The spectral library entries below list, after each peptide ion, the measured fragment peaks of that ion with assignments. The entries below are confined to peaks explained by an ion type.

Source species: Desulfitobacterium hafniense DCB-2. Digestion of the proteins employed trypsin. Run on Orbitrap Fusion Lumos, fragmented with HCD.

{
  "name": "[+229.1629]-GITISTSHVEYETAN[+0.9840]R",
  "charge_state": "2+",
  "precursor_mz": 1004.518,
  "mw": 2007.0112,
  "MZ": [110.072, 158.093, 175.120, 225.099, 230.171, 237.135, 259.198, 273.120, 287.193, 361.184, 372.282, 400.277, 413.179, 453.210, 462.232, 473.330, 483.315, 501.325, 504.790, 513.794, 563.329, 586.414, 591.276, 596.401, 614.410, 627.850, 673.446, 683.432, 701.442, 754.338, 774.495, 784.479, 802.489, 815.422, 861.527, 871.510, 883.380, 889.521, 982.447, 995.507, 998.584, 1008.568, 1026.580, 1119.508, 1125.649, 1206.540, 1254.690, 1307.585, 1394.618, 1507.702, 1608.749],
  "i": [37, 11, 100, 9, 58, 10, 16, 13, 96, 12, 74, 59, 9, 8, 43, 18, 16, 86, 21, 30, 14, 24, 9, 10, 44, 37, 8, 12, 32, 54, 11, 15, 29, 9, 9, 33, 29, 67, 22, 18, 22, 13, 30, 32, 18, 28, 15, 25, 64, 19, 32],
  "ion": ["imm H", "y1-NH3", "y1", "SH internal", "tag ion", "HV internal", "a1", "y2-NH3", "b1", "y3", "a2", "b2", "STSH internal", "SHVE internal", "y4", "a3", "b3-H2O", "b3", "b8-H2O++", "b8++", "b9++", "a4", "y5", "b4-H2O", "b4", "b10++", "a5", "b5-H2O", "b5", "y6", "a6", "b6-H2O", "b6", "b13-H2O++", "a7", "b7-H2O", "y7", "b7", "y8", "parent-H2O++", "a8", "b8-H2O", "b8", "y9", "b9", "y10", "b10", "y11", "y12", "y13", "y14"]
}
Conf.: 99%

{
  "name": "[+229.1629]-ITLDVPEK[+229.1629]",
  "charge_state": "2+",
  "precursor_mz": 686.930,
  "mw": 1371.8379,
  "MZ": [102.055, 215.140, 227.104, 230.171, 315.261, 330.167, 343.255, 376.277, 444.303, 505.321, 529.395, 557.388, 602.373, 672.415, 701.442, 771.483, 816.468, 929.552, 1030.602],
  "i": [3, 5, 3, 100, 16, 9, 22, 35, 12, 5, 4, 4, 59, 59, 23, 16, 10, 4, 10],
  "ion": ["imm E", "TL internal", "PE internal", "tag ion", "a1", "TLD internal", "b1", "y1", "b2", "y2", "a3", "b3", "y3", "b4", "y4", "b5", "y5", "y6", "y7"]
}
Conf.: 99%

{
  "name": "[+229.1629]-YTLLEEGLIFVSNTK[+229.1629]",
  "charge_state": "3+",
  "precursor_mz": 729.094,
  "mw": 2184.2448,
  "MZ": [102.055, 120.081, 187.072, 187.108, 219.150, 230.171, 233.165, 241.083, 243.135, 247.145, 259.093, 261.161, 298.104, 316.115, 365.240, 376.277, 393.235, 459.315, 466.289, 476.274, 477.326, 494.283, 573.358, 574.342, 579.373, 589.358, 591.369, 607.368, 660.390, 661.375, 678.401, 692.458, 720.452, 759.459, 760.446, 777.470, 821.500, 849.495, 906.528, 907.515, 924.539, 950.543, 978.538, 1017.549, 1035.560, 1037.626, 1038.626, 1120.649, 1130.632, 1148.644, 1261.728],
  "i": [6, 16, 2, 2, 8, 18, 5, 5, 3, 3, 7, 4, 3, 4, 2, 18, 6, 3, 2, 1, 18, 11, 2, 3, 4, 2, 18, 30, 7, 10, 52, 3, 38, 3, 4, 20, 3, 36, 3, 5, 22, 3, 17, 3, 100, 2, 3, 11, 2, 39, 6],
  "ion": ["imm E", "imm F", "EG internal", "VS internal", "FV-CO internal", "tag ion", "IF-CO internal", "EE-H2O internal", "LE internal", "FV internal", "EE internal", "IF internal", "EEG-H2O internal", "EEG internal", "a1", "y1", "b1", "y2-H2O", "a2", "b2-H2O", "y2", "b2", "y3-H2O", "y3-NH3", "a3", "b3-H2O", "y3", "b3", "y4-H2O", "y4-NH3", "y4", "a4", "b4", "y5-H2O", "y5-NH3", "y5", "a5", "b5", "y6-H2O", "y6-NH3", "y6", "a6", "b6", "b7-H2O", "b7", "y7", "y7 isotope", "a8", "b8-H2O", "b8", "b9"]
}
Conf.: 99%

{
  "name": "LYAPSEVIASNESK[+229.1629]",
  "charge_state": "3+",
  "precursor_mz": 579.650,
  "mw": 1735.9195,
  "MZ": [102.055, 136.076, 141.103, 157.098, 167.082, 169.098, 185.093, 185.129, 199.072, 202.083, 217.083, 226.083, 229.119, 230.171, 238.120, 244.094, 249.161, 256.130, 277.156, 296.126, 314.136, 316.152, 348.194, 376.278, 385.174, 413.205, 463.311, 526.290, 574.344, 592.354, 597.327, 643.312, 661.322, 689.369, 706.398, 732.396, 742.381, 760.391, 775.419, 776.404, 793.430, 846.457, 847.443, 864.467, 960.529, 977.552],
  "i": [6, 52, 5, 5, 9, 4, 14, 4, 4, 10, 7, 5, 4, 27, 4, 5, 69, 4, 34, 29, 48, 9, 6, 52, 14, 49, 100, 13, 14, 38, 11, 5, 12, 8, 22, 5, 5, 15, 5, 17, 34, 7, 16, 30, 6, 12],
  "ion": ["imm E", "imm Y", "AP-CO internal", "PS-CO internal", "PS-H2O internal", "AP internal", "PS internal", "IA internal", "SE-H2O internal", "SN internal", "SE internal", "NE-H2O internal", "EV internal", "tag ion", "APS-H2O internal", "NE internal", "a2", "APS internal", "b2", "PSE-H2O internal", "PSE internal", "SEV internal", "b3", "y1", "APSE internal", "PSEV internal", "y2", "PSEVI internal", "y3-H2O", "y3", "PSEVIA internal", "b6-H2O", "b6", "y4-NH3", "y4", "a7", "b7-H2O", "b7", "y5-H2O", "y5-NH3", "y5", "y6-H2O", "y6-NH3", "y6", "y7-NH3", "y7"]
}
Conf.: 99%

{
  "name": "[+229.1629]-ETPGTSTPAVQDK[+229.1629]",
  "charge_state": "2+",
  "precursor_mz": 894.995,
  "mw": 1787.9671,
  "MZ": [155.082, 169.098, 230.171, 256.130, 268.166, 331.219, 343.162, 359.214, 376.277, 396.226, 432.267, 442.251, 444.210, 460.262, 491.304, 511.253, 602.337, 614.336, 619.363, 687.390, 715.384, 718.433, 774.422, 784.406, 789.469, 802.417, 869.496, 875.469, 885.454, 885.990, 886.522, 903.464, 987.570, 1043.560, 1071.555, 1074.602, 1142.627, 1170.625, 1175.641, 1232.672, 1298.684, 1329.724, 1413.708, 1430.770],
  "i": [5, 11, 100, 8, 5, 38, 7, 81, 87, 5, 37, 5, 6, 62, 28, 10, 9, 9, 38, 10, 15, 22, 11, 8, 9, 27, 5, 15, 14, 9, 88, 24, 15, 9, 22, 14, 6, 11, 4, 6, 5, 32, 9, 7],
  "ion": ["PG internal", "PA internal", "tag ion", "TPG internal", "PAV internal", "a1", "VQD internal", "b1", "y1", "PAVQ internal", "a2", "b2-H2O", "PGTST internal", "b2", "y2", "PAVQD internal", "y3-NH3", "b4", "y3", "a5", "b5", "y4", "a6", "b6-H2O", "y5", "b6", "y6-NH3", "a7", "b7-H2O", "parent-H2O++", "y6", "b7", "y7", "a9", "b9", "y8", "a10", "b10", "y9", "y10", "b11", "y11", "b12", "y12"]
}
Conf.: 99%